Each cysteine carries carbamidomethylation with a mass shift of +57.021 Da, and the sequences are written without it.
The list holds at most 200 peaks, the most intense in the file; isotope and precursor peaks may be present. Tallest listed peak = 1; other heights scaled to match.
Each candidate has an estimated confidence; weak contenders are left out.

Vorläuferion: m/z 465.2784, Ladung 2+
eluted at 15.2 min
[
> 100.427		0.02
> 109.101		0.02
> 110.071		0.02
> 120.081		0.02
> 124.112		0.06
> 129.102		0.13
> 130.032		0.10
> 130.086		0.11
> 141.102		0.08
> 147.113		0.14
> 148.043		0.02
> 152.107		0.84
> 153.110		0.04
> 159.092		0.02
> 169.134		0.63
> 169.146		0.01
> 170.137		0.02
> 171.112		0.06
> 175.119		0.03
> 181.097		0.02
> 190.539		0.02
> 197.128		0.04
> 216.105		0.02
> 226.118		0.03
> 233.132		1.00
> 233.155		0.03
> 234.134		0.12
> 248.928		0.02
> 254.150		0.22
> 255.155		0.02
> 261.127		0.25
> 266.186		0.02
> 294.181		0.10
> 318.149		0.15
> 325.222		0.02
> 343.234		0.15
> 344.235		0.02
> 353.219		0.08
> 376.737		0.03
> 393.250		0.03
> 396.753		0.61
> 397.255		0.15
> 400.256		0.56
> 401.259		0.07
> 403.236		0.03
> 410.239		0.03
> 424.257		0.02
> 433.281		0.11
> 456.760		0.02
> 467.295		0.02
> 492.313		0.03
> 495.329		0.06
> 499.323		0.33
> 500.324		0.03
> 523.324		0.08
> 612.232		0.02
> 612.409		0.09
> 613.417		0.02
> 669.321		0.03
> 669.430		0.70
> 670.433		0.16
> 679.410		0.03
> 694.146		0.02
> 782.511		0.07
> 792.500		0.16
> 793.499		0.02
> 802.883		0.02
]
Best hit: M[Oxidation]IGLVGK[Crotonyl]K, 99%
Modified residues: oxidation on M1 and crotonylation on K7
Calculated monoisotopic mass: 928.5416 Da
Error: +0.7 ppm
Backbone bonds with an ion: 7 of 7
Species: Escherichia coli
Order taken from the database: none
Annotation:
  233.132 a2
  669.430 y6
  400.256 y3
  499.323 y4
  261.127 b2
  254.150 b3-CH4SO
  670.433 y6 isotope
  318.149 b3
  343.234 y2
  147.113 y1
  129.102 y1-H2O
  234.134 a2 isotope
  130.086 y1-NH3
  433.281 precursor-CH4SO^2
  612.409 y5
  353.219 internal VGK[Crotonyl]
  523.324 b6-CH4SO
  782.511 y7
  401.259 y3 isotope
  171.112 internal IG
  197.128 b2-CH4SO
  500.324 y4 isotope
  344.235 y2 isotope
  456.760 precursor-NH3^2
  255.155 b3-CH4SO isotope
  325.222 y2-H2O
  613.417 y5 isotope

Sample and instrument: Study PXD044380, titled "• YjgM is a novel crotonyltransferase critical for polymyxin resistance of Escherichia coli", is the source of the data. The sample was taken from Escherichia coli. The sample: material: whole-cell protein; genotype: wild type; extract: crotonyl-lysine peptide enrichment. Proteins were cut into peptides with trypsin. Recorded with HCD fragmentation (instrument: Q Exactive).